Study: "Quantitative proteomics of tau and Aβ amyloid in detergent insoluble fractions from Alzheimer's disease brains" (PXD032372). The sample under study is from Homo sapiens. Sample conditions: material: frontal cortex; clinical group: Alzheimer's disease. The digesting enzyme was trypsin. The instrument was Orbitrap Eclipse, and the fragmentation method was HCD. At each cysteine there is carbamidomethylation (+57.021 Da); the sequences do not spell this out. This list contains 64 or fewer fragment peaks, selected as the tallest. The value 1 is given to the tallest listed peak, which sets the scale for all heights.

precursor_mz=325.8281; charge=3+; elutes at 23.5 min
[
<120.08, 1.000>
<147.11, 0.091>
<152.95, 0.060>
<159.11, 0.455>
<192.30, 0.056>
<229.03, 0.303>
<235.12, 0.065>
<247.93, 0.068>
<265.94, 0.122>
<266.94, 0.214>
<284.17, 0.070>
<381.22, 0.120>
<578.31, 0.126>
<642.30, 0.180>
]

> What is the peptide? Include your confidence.
FSVNM(ox)PHK [very strong]

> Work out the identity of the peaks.
120.08 -> imm(F), 642.30 -> y5, 578.31 -> y5-CH4SO, 381.22 -> y3, 147.11 -> y1, 284.17 -> y2, 235.12 -> PH internal

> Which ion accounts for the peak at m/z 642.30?
What appears at m/z 642.30 is y5, namely the last 5 residues (NMPHK), charge 1+.